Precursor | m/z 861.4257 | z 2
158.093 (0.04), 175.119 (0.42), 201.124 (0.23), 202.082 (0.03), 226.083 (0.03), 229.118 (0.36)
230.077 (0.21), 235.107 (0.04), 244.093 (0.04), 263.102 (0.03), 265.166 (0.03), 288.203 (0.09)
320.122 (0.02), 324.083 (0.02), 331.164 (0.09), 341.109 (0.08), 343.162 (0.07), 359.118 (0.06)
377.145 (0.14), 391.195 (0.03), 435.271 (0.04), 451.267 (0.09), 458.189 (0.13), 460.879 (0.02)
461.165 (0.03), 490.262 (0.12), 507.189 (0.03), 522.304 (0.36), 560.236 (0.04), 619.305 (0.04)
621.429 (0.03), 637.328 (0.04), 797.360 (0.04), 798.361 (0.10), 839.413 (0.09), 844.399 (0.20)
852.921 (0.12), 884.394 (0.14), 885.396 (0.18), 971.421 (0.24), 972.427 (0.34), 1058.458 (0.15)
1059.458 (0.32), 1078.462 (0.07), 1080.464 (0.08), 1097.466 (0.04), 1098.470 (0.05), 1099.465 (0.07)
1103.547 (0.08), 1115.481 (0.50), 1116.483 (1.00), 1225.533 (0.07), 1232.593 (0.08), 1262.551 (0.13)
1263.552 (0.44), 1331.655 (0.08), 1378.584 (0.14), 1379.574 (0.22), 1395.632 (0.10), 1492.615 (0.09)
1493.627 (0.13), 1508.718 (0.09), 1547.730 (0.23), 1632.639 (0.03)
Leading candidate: (+57.02)-RIGIFSENEEVTDR - 80%
Measured neutral mass: 1720.837 Da
Fragment annotation: 175.119 (y1); 1547.730 (b13); 852.921 (precursor-NH3++); 490.262 (y4); 1395.632 (y12); 1508.718 (y13); 1103.547 (b9); 1331.655 (b11); 1232.593 (b10); 1225.533 (y10); 1078.462 (y9); 619.305 (y5); 158.093 (y1-NH3); 391.195 (y3)

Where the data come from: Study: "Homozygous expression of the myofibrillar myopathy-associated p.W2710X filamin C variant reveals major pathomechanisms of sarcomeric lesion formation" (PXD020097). The sample was taken from Mus musculus. The sample: material: soleus muscle fiber sarcoplasm, laser-microdissected; extract: tryptic digest. Digestion was done with trypsin. Spectra from Q Exactive.